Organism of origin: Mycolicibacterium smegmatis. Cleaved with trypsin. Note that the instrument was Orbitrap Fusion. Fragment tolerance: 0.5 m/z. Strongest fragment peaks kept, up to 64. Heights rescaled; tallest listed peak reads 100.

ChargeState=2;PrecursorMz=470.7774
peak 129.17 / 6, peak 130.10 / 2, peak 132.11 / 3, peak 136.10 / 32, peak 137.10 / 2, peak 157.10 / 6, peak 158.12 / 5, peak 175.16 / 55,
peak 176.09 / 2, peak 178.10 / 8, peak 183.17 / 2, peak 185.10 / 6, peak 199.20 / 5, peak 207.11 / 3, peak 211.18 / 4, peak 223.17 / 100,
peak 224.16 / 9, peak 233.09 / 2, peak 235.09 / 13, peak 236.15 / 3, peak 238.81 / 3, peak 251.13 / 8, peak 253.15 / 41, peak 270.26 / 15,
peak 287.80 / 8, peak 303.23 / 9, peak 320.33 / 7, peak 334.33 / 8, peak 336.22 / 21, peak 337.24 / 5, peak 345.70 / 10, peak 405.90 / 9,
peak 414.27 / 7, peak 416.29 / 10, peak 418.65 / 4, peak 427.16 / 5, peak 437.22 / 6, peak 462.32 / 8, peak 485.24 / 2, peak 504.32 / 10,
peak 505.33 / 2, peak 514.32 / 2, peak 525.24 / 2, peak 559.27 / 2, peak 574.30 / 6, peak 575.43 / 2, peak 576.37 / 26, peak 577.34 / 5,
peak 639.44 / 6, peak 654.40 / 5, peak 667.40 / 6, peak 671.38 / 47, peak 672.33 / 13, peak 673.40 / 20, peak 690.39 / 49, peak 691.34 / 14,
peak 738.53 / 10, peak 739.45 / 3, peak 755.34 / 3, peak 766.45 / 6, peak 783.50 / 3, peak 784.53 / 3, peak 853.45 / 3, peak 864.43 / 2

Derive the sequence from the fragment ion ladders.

The precursor at m/z 470.7774, charge 2+, has a neutral mass of 939.540 Da.

y series, C-terminal end first, starting from the mass of water plus a proton (19.018):
y1 175.16: +156.14 = R
y3 437.22: +262.06 = a gap (could be D + F, or D + M(+15.99), or M + M, or V + Y, in either order)
y4 574.30: +137.08 = H
y5 671.38: +97.08 = P
Remaining mass between the last y ion and MH+: 269.17 = a gap (could be L/I + R, in either order)

b series, N-terminal end first, starting from the mass of a proton (1.007):
b2 270.26: +269.25 = a gap (could be L/I + R, in either order)
b4 504.32: +234.06 = a gap (could be A + Y, or F + S, or H + P, or M(+15.99) + S, in either order)
b5 667.40: +163.08 = Y
b6 766.45: +99.05 = V
From the final b ion to the full peptide (MH+, water subtracted): 156.09 = R

Combined: [gap 269.25]PHYVR. These steps give only the mass of each gap.

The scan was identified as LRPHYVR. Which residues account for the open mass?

Gap 269.25 -> LR (269.185)
Whole peptide: calculated 939.540 Da, measured 939.540.

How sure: 99%
Identified fragments:
175.16 y1
671.38 y5
253.15 b2-NH3
136.10 immonium Y
336.22 y5²⁺
270.26 b2
672.33 y5 isotope
738.53 a6
504.32 b4
334.33 b5²⁺
437.22 y3
766.45 b6
157.10 y1-H2O
639.44 a5
574.30 y4
667.40 b5
654.40 y5-NH3
575.43 y4 isotope
505.33 b4 isotope